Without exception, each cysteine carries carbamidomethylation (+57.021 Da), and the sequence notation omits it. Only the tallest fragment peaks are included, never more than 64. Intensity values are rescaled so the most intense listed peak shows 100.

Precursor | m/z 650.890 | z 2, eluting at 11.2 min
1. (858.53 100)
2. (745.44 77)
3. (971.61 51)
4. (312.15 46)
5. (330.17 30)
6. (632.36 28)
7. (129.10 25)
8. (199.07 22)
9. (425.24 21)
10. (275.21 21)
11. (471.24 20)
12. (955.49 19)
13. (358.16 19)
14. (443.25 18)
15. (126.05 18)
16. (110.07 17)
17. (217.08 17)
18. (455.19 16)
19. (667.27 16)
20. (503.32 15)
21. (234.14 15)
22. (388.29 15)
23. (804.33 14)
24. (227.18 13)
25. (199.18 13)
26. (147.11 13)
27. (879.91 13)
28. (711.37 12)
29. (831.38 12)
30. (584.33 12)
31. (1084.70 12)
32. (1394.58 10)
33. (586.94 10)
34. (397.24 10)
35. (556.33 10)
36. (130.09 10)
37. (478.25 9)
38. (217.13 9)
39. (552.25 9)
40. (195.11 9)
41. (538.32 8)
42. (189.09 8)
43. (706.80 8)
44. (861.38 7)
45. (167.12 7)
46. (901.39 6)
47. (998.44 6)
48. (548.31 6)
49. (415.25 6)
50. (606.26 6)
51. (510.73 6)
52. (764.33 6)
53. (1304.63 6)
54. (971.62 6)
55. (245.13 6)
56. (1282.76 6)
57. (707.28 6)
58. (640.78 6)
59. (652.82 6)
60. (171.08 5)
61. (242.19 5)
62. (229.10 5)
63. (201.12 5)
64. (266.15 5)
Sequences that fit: {"ESLLLLEDIKK": 0.99}
Intensity explained: 64%; Bonds covered: 9 of 10; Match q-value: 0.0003; Precursor neutral mass: 1299.765 Da
Annotation:
1. (858.53 100) "y7"
2. (745.44 77) "y6"
3. (971.61 51) "y8"
4. (312.15 46) "b3-H2O"
5. (330.17 30) "b3"
6. (632.36 28) "y5"
7. (129.10 25) "y1-H2O"
8. (199.07 22) "b2-H2O"
9. (425.24 21) "b4-H2O"
10. (275.21 21) "y2"
11. (471.24 20) "int. LLED"
12. (955.49 19) "?"
13. (358.16 19) "int. LED"
14. (443.25 18) "b4"
15. (126.05 18) "?"
16. (110.07 17) "?"
17. (217.08 17) "b2"
18. (455.19 16) "?"
19. (667.27 16) "?"
20. (503.32 15) "y4"
21. (234.14 15) "?"
22. (388.29 15) "y3"
23. (804.33 14) "?"
24. (227.18 13) "int. LL"
25. (199.18 13) "int. LL-CO"
26. (147.11 13) "y1"
27. (879.91 13) "?"
28. (711.37 12) "?"
29. (831.38 12) "?"
30. (584.33 12) "?"
31. (1084.70 12) "y9"
32. (1394.58 10) "?"
33. (586.94 10) "?"
34. (397.24 10) "?"
35. (556.33 10) "b5"
36. (130.09 10) "y1-NH3"
37. (478.25 9) "?"
38. (217.13 9) "?"
39. (552.25 9) "?"
40. (195.11 9) "?"
41. (538.32 8) "b5-H2O"
42. (189.09 8) "a2"
43. (706.80 8) "?"
44. (861.38 7) "?"
45. (167.12 7) "?"
46. (901.39 6) "?"
47. (998.44 6) "?"
48. (548.31 6) "?"
49. (415.25 6) "a4"
50. (606.26 6) "?"
51. (510.73 6) "?"
52. (764.33 6) "?"
53. (1304.63 6) "?"
54. (971.62 6) "?"
55. (245.13 6) "?"
56. (1282.76 6) "?"
57. (707.28 6) "?"
58. (640.78 6) "?"
59. (652.82 6) "?"
60. (171.08 5) "?"
61. (242.19 5) "int. IK"
62. (229.10 5) "?"
63. (201.12 5) "int. SL"
64. (266.15 5) "?"

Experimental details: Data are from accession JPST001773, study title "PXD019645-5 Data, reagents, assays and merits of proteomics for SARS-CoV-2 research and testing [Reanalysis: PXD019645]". Digestion enzyme: trypsin. The mass spectrometer was Orbitrap Fusion Lumos.